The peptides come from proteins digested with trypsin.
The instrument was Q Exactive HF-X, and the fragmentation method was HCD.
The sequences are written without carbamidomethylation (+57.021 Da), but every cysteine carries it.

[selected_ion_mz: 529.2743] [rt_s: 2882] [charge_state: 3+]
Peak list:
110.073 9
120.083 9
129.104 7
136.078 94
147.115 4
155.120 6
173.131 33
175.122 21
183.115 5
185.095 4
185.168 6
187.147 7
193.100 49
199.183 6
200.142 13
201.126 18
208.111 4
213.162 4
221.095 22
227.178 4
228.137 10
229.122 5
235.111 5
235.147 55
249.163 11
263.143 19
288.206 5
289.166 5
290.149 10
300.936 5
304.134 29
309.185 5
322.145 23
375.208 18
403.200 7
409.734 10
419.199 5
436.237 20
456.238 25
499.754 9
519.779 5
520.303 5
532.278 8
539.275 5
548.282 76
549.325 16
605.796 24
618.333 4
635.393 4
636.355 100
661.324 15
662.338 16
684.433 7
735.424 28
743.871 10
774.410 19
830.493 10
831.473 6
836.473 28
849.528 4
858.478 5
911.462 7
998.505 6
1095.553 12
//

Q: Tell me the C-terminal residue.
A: Arginine, symbol R.

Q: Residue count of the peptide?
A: It has 13 residues.

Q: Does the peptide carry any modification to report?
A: No reportable modification.

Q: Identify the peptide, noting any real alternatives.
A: VYIDPSHLELEDR (confidence 0.99)

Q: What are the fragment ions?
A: y1 (175.122), y2 (290.149), y4 (532.278), y5 (661.324), y6 (774.410), y7 (911.462), y7^2 (456.238), y8 (998.505), y8^2 (499.754), y9 (1095.553), y9^2 (548.282), y10^2 (605.796), y11^2 (662.338), y12^2 (743.871), b2 (263.143), y9-H2O^2 (539.275), a2 (235.147), internal PS (185.095), internal ID-CO (201.126), internal ID (229.122), imm. H (110.073), imm. Y (136.078)
Probable co-eluting peptide: GYTVSIFNR, charge 2, m/z 528.78; its peaks: b2 (221.095), y2 (289.166), b3 (322.145), y3 (436.237), y4 (549.325), y5 (636.355), y6 (735.424), y7 (836.473)